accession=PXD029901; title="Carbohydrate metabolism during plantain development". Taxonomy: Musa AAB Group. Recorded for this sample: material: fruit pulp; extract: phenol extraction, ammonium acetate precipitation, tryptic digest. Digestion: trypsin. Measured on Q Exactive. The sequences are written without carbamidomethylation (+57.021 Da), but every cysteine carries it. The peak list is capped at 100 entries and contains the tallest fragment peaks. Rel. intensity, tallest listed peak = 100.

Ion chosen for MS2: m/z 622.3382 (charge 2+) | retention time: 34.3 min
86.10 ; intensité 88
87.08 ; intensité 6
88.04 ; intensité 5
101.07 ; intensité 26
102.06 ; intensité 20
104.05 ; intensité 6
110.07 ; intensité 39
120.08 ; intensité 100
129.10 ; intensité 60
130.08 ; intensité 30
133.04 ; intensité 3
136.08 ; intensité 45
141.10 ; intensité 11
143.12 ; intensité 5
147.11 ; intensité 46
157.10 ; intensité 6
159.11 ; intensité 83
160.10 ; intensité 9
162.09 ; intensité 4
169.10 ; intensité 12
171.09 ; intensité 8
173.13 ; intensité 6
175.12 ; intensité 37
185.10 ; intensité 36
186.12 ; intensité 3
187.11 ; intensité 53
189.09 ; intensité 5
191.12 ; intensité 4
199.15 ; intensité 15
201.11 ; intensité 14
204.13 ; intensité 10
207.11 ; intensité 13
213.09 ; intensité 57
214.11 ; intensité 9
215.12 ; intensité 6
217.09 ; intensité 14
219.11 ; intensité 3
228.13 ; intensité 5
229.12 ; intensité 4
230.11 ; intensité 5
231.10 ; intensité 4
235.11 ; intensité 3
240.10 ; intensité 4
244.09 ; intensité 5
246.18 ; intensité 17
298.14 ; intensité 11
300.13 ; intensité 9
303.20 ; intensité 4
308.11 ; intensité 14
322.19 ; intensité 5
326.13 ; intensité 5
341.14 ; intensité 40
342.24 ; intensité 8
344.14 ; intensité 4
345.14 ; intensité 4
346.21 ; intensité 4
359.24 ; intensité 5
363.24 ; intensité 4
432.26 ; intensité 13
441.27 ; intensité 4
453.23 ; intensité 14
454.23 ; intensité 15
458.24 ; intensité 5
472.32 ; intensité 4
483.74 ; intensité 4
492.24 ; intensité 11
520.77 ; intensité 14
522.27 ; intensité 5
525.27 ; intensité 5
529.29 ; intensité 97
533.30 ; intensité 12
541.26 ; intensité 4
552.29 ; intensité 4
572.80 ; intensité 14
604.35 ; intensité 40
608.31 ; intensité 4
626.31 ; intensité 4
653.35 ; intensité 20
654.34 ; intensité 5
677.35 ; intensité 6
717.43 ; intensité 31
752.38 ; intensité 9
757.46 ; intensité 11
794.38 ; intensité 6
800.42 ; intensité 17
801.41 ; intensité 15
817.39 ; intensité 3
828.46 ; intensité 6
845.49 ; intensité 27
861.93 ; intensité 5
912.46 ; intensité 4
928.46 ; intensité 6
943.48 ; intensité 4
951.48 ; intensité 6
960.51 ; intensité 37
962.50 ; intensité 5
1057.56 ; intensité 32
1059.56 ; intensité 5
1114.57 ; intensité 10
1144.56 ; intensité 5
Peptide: VSPDQIATWVK - firm, 99%
Modified residues: none; Chemical formula: C57H90N14O17; Calculated monoisotopic mass: 1242.6608 Da; Precursor mass error: +0.8 ppm; Share of listed intensity explained: 40%; Bond coverage: 10 of 10; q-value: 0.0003; Measured neutral mass: 1242.662 Da; Residues the ladder does not order: none
Peak labels:
- y9^2, 529.29
- immonium L/I, 86.10
- b2, 187.11
- y1, 147.11
- int PDQ, 341.14
- y5, 604.35
- y8, 960.51
- y9, 1057.56
- y6, 717.43
- y7, 845.49
- immonium Q, 101.07
- y2, 246.18
- int PDQI, 454.23
- y10^2, 572.80
- y9-NH3^2, 520.77
- y3, 432.26
- y4, 533.30
- b2-H2O, 169.10
- y7-NH3, 828.46
- int ATWV, 458.24
- int PDQIA, 525.27
- immonium D, 88.04
- y8-NH3, 943.48
- int PDQIAT, 626.31